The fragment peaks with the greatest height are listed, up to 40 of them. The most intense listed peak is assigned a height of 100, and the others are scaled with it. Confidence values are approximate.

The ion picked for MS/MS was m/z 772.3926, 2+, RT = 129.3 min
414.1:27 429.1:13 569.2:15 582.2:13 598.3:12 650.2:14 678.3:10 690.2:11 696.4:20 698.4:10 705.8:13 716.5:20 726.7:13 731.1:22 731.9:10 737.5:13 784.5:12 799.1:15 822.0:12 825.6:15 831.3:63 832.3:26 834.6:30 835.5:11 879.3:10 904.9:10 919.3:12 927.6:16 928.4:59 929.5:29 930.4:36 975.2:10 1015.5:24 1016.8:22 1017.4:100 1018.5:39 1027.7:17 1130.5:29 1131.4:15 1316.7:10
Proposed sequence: LNWLSVDFNNWK[Label:13C(6)15N(2)] - near certain
PTMs: a heavy SILAC label on K12
Theoretical neutral mass: 1542.7711 Da
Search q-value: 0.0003
Source protein: Prostaglandin E synthase 3 (PTGES3, Q15185)
Protein positions: 96-107
Protein's organism: Homo sapiens
What each peak is:
414.1: b3
569.2: y4
696.4: b6-NH3
831.3: y6
832.3: y6 13C
930.4: y7
1017.4: y8
1018.5: y8 13C
1130.5: y9
1131.4: y9 13C
1316.7: y10

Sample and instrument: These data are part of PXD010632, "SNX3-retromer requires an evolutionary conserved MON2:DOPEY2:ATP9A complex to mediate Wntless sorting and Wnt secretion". organism=Homo sapiens. Recorded for this sample: strain: RPE-1; material: cell lysate; extract: GFP nanotrap immunoprecipitation; silac channels: GFP (light), GFP-SNX3 (medium), GFP-SNX12 (heavy). The sample was digested using trypsin. MS instrument: LTQ Orbitrap Velos | fragmentation: CID. Fragments were measured at unit resolution, so match them within 0.5 m/z.